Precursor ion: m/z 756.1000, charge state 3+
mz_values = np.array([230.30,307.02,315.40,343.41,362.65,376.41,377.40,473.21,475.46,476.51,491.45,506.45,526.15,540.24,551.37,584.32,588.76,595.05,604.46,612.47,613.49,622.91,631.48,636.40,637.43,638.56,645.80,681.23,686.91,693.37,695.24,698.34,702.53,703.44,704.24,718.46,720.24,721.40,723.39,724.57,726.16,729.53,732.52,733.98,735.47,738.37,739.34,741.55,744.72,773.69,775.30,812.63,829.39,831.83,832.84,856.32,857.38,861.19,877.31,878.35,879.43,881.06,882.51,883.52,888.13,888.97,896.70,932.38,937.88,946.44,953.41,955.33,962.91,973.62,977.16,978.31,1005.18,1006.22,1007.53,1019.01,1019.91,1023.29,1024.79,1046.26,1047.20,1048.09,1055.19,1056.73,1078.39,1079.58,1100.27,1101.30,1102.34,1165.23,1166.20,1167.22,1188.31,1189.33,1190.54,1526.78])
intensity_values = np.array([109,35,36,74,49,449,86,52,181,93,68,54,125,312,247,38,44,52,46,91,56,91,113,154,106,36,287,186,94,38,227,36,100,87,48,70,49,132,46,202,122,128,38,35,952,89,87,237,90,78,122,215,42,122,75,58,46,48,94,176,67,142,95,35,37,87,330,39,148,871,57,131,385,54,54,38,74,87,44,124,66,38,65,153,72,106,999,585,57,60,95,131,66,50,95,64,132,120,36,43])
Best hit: [TMT6plex]-LYSQK[TMT6plex]PNVC[Carbamidomethyl]NLDK[TMT6plex] 99%
Molecular formula: C92[13C]12H171N22[15N]3O28S
Calculated mass: 2265.2760 Da
Precursor mass error: +1.0 ppm
Explained intensity: 30%
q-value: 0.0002
Source protein: Nucleic acid dioxygenase ALKBH1 (ALKBH1, Q13686)
Location: 121-133
Observed mass: 2265.278 Da
Ion assignments: b12++ at 946.44, y1 at 376.41, y12++ at 962.91, b5++ at 540.24, b7++ at 645.80, b8++ at 695.24, y5 at 878.35, y11++ at 881.06, b4 at 721.40, b10++ at 831.83, b9++ at 775.30, b11++ at 888.97, y1 isotope at 377.40, y9++ at 773.69, b1 at 343.41, y4 at 718.46, y2 at 491.45, y5 isotope at 879.43, b2 at 506.45, y2-H2O at 473.21, y8++ at 595.05, y3 at 604.46

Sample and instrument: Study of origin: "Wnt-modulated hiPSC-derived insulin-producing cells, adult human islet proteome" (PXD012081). Sample organism: Homo sapiens. Sample conditions: run type: fraction series; material: hiPSC-derived pancreatic endocrine cells and adult pancreatic islets (mixed in TMT pool); extract: basic pH reversed-phase peptide fraction. enzyme=trypsin. Instrument: Orbitrap Fusion, CID. Fragment m/z values are accurate only to about 0.5.